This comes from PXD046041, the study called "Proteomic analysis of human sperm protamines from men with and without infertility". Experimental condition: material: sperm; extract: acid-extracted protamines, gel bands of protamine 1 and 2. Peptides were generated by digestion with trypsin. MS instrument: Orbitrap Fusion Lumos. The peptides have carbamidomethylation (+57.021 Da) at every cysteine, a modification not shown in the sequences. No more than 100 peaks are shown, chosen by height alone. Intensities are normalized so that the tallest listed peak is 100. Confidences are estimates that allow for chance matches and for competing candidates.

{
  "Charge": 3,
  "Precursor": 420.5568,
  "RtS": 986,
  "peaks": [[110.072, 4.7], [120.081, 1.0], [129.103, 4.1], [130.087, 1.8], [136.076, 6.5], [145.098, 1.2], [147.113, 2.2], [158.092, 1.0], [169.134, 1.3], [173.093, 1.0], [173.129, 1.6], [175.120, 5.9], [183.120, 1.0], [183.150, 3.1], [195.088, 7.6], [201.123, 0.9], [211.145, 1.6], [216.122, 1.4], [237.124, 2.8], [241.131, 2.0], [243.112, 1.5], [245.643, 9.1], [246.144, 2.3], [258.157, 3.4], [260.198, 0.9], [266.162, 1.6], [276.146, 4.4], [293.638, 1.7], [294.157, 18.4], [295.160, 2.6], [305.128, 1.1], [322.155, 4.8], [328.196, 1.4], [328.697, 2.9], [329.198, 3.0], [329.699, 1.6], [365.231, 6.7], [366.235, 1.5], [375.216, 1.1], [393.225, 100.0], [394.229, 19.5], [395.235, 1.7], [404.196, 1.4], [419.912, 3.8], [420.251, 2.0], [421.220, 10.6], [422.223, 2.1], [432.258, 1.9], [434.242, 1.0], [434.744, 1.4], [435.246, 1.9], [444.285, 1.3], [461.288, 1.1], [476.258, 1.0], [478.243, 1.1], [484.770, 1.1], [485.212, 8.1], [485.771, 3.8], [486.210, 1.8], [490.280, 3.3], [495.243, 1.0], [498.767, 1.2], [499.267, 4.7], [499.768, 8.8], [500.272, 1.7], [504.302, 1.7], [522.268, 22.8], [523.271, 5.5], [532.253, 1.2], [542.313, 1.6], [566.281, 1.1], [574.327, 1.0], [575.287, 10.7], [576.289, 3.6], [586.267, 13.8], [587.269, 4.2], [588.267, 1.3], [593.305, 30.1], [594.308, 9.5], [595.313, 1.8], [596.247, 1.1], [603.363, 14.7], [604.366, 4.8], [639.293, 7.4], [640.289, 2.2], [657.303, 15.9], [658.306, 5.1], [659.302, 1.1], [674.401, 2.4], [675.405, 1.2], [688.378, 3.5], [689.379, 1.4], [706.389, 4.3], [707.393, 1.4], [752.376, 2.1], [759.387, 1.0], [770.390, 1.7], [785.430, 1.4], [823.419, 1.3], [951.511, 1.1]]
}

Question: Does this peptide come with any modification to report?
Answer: Yes. The peptide carries the following: oxidation on M10.

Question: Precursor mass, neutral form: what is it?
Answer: 1258.649 Da, where the mass equals 3 times (m/z − 1.00728).

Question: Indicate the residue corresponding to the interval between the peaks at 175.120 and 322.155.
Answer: Observed 147.035, residue mass 147.035, matched to methionine (M) with oxidation.

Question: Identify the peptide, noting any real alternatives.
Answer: HGVVPLATYM(+15.99)R [almost certain, 99%]

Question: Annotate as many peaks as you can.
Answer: y1 (175.120); y2 (322.155); y3++ (243.112); y4 (586.267); y4++ (293.638); y5 (657.303); y6 (770.390); b2 (195.088); b3 (294.157); b4 (393.225); b5 (490.280); b5++ (245.643); b6 (603.363); b7 (674.401); y1-NH3 (158.092); y2-CH4SO (258.157); y2-NH3 (305.128); y3-CH4SO (421.220); y4-CH4SO (522.268); y5-CH4SO (593.305); y5-H2O (639.293); y6-CH4SO (706.389); y6-H2O (752.376); b3-H2O (276.146); b4-H2O (375.216); b7-H2O++ (328.697); a3 (266.162); a4 (365.231); int. AT-CO (145.098); int. AT (173.093); int. PL-CO (183.150); int. PL (211.145); immonium H (110.072); immonium Y (136.076); b5++ iso1 (246.144); b3 iso1 (295.160); a4 iso1 (366.235); b4 iso1 (394.229); b4 iso2 (395.235); y3-CH4SO iso1 (422.223); y4-CH4SO iso1 (523.271); y4 iso1 (587.269); y4 iso2 (588.267); y5-CH4SO iso1 (594.308); y5-CH4SO iso2 (595.313); b6 iso1 (604.366); y5 iso1 (658.306); b7 iso1 (675.405); y6-CH4SO iso1 (707.393)

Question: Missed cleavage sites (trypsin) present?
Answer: No.

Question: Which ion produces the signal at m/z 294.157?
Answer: m/z 294.157 is labelled b3, which refers to the first 3 residues (HGV), charge 1+.

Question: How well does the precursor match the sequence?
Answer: The deviation from the calculated m/z of 420.5570 is -0.5 ppm.

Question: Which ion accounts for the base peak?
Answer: m/z 393.225 corresponds to b4, i.e. the first 4 residues (HGVV), charge 1+.